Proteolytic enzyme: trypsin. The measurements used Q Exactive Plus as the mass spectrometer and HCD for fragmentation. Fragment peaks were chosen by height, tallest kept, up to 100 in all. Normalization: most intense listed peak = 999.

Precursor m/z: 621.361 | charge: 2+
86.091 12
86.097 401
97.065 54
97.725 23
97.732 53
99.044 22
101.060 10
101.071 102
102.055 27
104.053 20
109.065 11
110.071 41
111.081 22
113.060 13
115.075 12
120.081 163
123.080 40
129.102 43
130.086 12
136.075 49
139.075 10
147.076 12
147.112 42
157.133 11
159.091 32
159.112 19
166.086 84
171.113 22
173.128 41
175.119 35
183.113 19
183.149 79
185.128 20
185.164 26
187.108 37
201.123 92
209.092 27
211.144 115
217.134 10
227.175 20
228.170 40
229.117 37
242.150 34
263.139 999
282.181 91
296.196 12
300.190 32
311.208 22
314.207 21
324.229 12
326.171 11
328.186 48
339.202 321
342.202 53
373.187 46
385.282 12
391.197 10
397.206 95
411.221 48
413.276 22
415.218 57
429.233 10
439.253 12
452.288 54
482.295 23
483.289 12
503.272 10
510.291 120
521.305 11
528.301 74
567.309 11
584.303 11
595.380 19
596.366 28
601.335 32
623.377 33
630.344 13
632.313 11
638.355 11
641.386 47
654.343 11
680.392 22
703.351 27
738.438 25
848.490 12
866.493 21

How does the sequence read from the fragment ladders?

The precursor, m/z 621.361 with charge state 2+, has neutral mass 1240.707 Da.

In the y series, reading runs from the C-terminus and begins at water plus a proton (19.018):
y1 166.086: +147.068 = F
y2 263.139: +97.053 = P
y3 391.197: +128.058 = Q
y5 601.335: +210.138 = a gap that may be L/I + P (this step gives no order)
Going from the last y ion to the whole peptide (MH+): 640.38 = an unassigned stretch

The b-ion series, read from the N-terminus, with a start of 1.007 (one proton):
b2 201.123: +200.116 = a gap that may be L/I + S, or T + V (this step gives no order)
b3 300.190: +99.067 = V
b4 413.276: +113.086 = L/I
b5 528.301: +115.025 = D
b6 641.386: +113.085 = L/I
b7 738.438: +97.052 = P

The complement of y 391.197 lies 113.09 from b 738.438: L/I

Reading, N- to C-terminus: (200.116 Da)VLDLPLQPF (unresolved stretches are given as masses). Any L could be I.

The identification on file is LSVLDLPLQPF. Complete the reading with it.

Gap 200.116 -> LS (200.116)
Calculated mass 1240.707 Da; observed 1240.707 Da.

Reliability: almost certain, 99%
Peak annotations:
- 86.097: L/I immonium
- 101.071: Q immonium
- 120.081: F immonium
- 159.112: SV-CO internal
- 166.086: y_1
- 173.128: a_2
- 183.113: b_2-H2O
- 183.149: LP-CO internal
- 187.108: SV internal
- 201.123: b_2
- 211.144: LP internal
- 229.117: LD internal
- 242.150: LQ internal
- 263.139: y_2
- 282.181: b_3-H2O
- 300.190: b_3
- 324.229: LPL internal
- 326.171: DLP internal
- 328.186: VLD internal
- 339.202: PLQ internal
- 342.202: LDL internal
- 373.187: y_3-H2O
- 385.282: a_4
- 391.197: y_3
- 413.276: b_4
- 415.218: SVLD internal
- 439.253: LDLP internal
- 452.288: LPLQ internal
- 510.291: b_5-H2O
- 528.301: b_5
- 584.303: y_5-NH3
- 601.335: y_5
- 623.377: b_6-H2O
- 641.386: b_6
- 738.438: b_7